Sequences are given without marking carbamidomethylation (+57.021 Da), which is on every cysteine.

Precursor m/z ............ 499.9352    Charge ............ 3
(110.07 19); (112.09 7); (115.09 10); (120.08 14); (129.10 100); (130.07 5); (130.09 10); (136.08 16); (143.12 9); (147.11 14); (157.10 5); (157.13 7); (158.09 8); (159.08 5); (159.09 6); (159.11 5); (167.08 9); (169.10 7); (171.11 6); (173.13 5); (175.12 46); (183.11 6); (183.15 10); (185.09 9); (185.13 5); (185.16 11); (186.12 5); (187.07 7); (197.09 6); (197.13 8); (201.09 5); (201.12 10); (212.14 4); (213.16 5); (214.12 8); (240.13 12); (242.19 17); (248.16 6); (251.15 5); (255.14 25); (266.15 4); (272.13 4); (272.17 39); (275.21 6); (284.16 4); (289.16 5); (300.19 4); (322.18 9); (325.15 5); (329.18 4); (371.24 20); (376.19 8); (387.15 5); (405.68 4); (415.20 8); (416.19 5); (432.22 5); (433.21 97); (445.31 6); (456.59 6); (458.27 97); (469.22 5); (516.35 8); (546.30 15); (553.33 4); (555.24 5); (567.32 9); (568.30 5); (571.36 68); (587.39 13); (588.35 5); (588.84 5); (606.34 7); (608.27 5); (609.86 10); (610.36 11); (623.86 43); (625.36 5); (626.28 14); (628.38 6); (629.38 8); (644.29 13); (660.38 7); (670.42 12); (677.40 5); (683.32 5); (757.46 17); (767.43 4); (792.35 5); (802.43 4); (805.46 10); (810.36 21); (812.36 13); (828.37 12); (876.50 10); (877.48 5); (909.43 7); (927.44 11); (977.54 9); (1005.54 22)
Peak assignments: y4 (458.27), y5 (571.36), y1 (175.12), y2 (272.17), y2-NH3 (255.14), b8-H2O (810.36), y3 (371.24), y7 (757.46), b6-H2O (626.28), b6 (644.29), y6 (670.42), b2-H2O (240.13), b8 (828.37), b9 (927.44), y1-NH3 (158.09), b9-H2O (909.43), Imm-R-NH3 (112.09), GEEA internal (387.15), b5-H2O (555.24), y3^2+ (186.12), SVL internal (300.19), PSV internal (284.16), PSV-H2O internal (266.15), b8-H2O^2+ (405.68)
Candidates:
1. EKGEEAPSVLSVPR 99%
Modifications: none
Elemental formula: C64H108N18O23
Theoretical neutral mass: 1496.7835 Da
Bonds covered: 8 of 13
Neutral mass: 1496.784 Da
Stretches of unproven order: E1-A6

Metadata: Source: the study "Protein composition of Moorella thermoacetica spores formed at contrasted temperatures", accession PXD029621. Organism: Moorella thermoacetica ATCC 39073. The study asks how sporulation temperature affects the structure and protein composition of Moorella thermoacetica spores. Spores were produced at the optimal (55 °C) or low-limit (45 °C) temperature, and total spore protein extracts were compared by label-free shotgun proteomics on three biological replicates per temperature. Digested with trypsin. Fragmentation: HCD; instrument: Exactive Plus.